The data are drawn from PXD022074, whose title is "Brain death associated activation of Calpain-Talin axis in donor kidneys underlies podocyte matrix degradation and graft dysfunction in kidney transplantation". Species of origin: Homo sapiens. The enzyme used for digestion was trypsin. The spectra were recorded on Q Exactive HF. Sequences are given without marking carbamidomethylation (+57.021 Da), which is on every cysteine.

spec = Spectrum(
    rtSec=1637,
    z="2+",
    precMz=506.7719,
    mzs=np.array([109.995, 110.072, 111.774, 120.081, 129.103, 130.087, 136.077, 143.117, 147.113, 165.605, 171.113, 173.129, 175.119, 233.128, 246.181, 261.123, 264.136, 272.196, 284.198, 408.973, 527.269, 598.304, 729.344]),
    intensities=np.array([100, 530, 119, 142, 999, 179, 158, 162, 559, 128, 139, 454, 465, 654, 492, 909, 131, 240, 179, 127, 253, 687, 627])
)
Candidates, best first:
1. GLLMAHSQR (99%)
Molecular formula: C42H73N15O12S
Monoisotopic mass: 1011.5284 Da
Share of listed intensity explained: 38%
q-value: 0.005
Protein match: Isoform 3 of Probable thioesterase PNKD (PNKD, Q8N490-3)
Species: Homo sapiens
Observed mass: 1011.529 Da
Fragment ions: 110.072 = Imm-H; 143.117 = a2; 171.113 = b2; 175.119 = y1; 264.136 = y4++; 284.198 = b3; 527.269 = y4; 598.304 = y5; 729.344 = y6